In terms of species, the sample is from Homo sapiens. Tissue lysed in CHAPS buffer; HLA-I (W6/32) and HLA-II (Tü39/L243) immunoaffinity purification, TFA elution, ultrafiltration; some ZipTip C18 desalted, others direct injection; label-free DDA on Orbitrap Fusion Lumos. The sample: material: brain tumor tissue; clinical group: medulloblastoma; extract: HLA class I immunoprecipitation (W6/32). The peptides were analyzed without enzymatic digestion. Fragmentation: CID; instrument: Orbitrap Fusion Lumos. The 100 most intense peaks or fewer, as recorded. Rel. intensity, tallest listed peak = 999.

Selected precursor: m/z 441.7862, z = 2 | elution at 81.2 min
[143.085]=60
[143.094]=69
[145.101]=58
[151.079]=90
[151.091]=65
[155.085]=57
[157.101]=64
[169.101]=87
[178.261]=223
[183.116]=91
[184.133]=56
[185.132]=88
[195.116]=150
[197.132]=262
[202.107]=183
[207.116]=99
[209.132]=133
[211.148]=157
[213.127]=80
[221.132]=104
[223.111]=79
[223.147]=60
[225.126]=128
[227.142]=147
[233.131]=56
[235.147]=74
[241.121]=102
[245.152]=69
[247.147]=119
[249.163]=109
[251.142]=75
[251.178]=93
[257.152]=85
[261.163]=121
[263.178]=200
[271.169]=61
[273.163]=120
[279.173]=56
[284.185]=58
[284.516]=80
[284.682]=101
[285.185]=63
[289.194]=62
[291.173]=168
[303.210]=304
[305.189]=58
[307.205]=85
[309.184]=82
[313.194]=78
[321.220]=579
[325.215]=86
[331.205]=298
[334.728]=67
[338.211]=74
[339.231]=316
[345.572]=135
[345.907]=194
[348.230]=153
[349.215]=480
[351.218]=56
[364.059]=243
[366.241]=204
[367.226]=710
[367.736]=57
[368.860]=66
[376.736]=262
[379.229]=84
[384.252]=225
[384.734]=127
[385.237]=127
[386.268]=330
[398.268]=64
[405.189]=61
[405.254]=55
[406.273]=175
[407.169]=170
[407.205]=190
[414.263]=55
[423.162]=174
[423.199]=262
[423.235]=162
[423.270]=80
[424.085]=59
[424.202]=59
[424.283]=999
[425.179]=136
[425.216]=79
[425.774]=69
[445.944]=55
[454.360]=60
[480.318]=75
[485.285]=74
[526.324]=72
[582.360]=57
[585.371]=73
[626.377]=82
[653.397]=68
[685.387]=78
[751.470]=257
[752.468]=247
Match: VPLGLATVL, probability 0.85
PTMs: none
Error: -0.9 ppm
Matched intensity: 6%
Bonds covered: 3 of 8
From protein: Charged multivesicular body protein 7 (CHMP7, Q8WUX9)
Peak annotations:
ion	m/z
b2	197.132
b5	480.318
b8	751.470
b8 13C	752.468